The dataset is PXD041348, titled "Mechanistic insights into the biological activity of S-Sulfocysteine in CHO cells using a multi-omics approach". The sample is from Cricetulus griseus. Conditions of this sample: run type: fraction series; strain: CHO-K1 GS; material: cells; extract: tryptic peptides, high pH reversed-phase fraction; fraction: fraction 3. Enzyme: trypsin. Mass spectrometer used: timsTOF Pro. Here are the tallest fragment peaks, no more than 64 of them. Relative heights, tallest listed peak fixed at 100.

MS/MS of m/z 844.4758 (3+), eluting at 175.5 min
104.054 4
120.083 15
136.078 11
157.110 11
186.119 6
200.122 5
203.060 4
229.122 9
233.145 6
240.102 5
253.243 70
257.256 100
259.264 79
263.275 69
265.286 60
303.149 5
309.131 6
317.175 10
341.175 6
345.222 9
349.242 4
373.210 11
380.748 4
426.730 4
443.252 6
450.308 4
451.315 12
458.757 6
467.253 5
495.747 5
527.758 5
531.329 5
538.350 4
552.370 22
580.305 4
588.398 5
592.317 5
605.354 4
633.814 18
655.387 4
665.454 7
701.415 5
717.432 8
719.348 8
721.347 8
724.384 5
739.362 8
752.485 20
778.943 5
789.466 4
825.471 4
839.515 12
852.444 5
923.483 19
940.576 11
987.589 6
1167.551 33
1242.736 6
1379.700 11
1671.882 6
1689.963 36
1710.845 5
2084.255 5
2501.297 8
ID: [TMTpro]-EMSSIAEDVIIVTSSLTK[TMTpro]
How sure: high
Theoretical neutral mass: 2530.4061 Da | Explained intensity: 20% | Backbone bonds with an ion: 11 of 17 | Species: Cricetulus griseus | Neutral mass: 2530.406 Da
Matched peaks:
104.054 4 M immonium
120.083 15 unassigned
136.078 11 unassigned
157.110 11 unassigned
186.119 6 unassigned
200.122 5 unassigned
203.060 4 unassigned
229.122 9 unassigned
233.145 6 unassigned
240.102 5 unassigned
253.243 70 unassigned
257.256 100 unassigned
259.264 79 unassigned
263.275 69 unassigned
265.286 60 unassigned
303.149 5 unassigned
309.131 6 unassigned
317.175 10 unassigned
341.175 6 unassigned
345.222 9 unassigned
349.242 4 unassigned
373.210 11 unassigned
380.748 4 unassigned
426.730 4 unassigned
443.252 6 unassigned
450.308 4 unassigned
451.315 12 y_1
458.757 6 unassigned
467.253 5 unassigned
495.747 5 unassigned
527.758 5 unassigned
531.329 5 unassigned
538.350 4 unassigned
552.370 22 y_2
580.305 4 unassigned
588.398 5 unassigned
592.317 5 unassigned
605.354 4 unassigned
633.814 18 unassigned
655.387 4 unassigned
665.454 7 y_3
701.415 5 unassigned
717.432 8 unassigned
719.348 8 unassigned
721.347 8 b_4-H2O
724.384 5 unassigned
739.362 8 b_4
752.485 20 y_4
778.943 5 unassigned
789.466 4 unassigned
825.471 4 unassigned
839.515 12 y_5
852.444 5 b_5
923.483 19 b_6
940.576 11 y_6
987.589 6 unassigned
1167.551 33 b_8
1242.736 6 unassigned
1379.700 11 b_10
1671.882 6 unassigned
1689.963 36 unassigned
1710.845 5 unassigned
2084.255 5 unassigned
2501.297 8 unassigned